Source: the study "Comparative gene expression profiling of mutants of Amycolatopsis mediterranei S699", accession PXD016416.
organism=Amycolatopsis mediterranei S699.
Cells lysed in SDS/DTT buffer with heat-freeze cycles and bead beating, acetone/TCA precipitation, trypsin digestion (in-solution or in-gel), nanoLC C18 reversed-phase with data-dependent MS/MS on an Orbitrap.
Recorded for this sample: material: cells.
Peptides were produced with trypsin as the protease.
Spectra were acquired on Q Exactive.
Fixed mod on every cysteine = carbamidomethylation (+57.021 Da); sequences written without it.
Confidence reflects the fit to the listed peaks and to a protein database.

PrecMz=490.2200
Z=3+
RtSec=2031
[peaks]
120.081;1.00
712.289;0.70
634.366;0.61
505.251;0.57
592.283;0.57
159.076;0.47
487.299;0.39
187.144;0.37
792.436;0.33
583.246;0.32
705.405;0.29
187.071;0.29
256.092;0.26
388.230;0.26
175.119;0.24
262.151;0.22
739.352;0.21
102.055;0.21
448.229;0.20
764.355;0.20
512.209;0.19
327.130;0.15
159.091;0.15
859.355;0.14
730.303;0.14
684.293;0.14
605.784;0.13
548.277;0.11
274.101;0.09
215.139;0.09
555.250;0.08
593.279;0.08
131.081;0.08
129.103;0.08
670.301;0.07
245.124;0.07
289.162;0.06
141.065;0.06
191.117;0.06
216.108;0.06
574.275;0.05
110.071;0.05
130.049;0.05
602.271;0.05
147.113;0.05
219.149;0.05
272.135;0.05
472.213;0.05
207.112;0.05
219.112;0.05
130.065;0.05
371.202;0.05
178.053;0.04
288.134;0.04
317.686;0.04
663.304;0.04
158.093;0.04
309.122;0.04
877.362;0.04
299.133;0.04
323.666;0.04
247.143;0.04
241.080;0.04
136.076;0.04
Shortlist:
1. EEDRAEFSGWSR: 99%
Calculated monoisotopic mass: 1467.6379 Da | Precursor error: +0.2 ppm | Share of listed intensity explained: 51% | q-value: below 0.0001 | Species: Amycolatopsis mediterranei | Precursor neutral mass: 1467.638 Da
Matched peaks: F immonium at 120.081; b6-H2O at 712.289; y4 at 505.251; y5 at 592.283; b5-H2O at 583.246; y1 at 175.119; y2 at 262.151; y6 at 739.352; a1 at 102.055; y3 at 448.229; b4-H2O at 512.209; W immonium at 159.091; b7-H2O at 859.355; b6 at 730.303; y10++ at 605.784; y11++ at 670.301; y2-NH3 at 245.124; y3-NH3++ at 216.108; y5-H2O at 574.275; internal-DR at 272.135; internal-EDRA at 472.213; y5-NH3++ at 288.134; y1-NH3 at 158.093; b7 at 877.362; b2-H2O at 241.080
Likely interfering peptide: DASAFVVNR (2+), giving b2 at 187.071; b3 at 274.101; y2 at 289.162; y3 at 388.230; y4 at 487.299; y5 at 634.366; y6 at 705.405; y7 at 792.436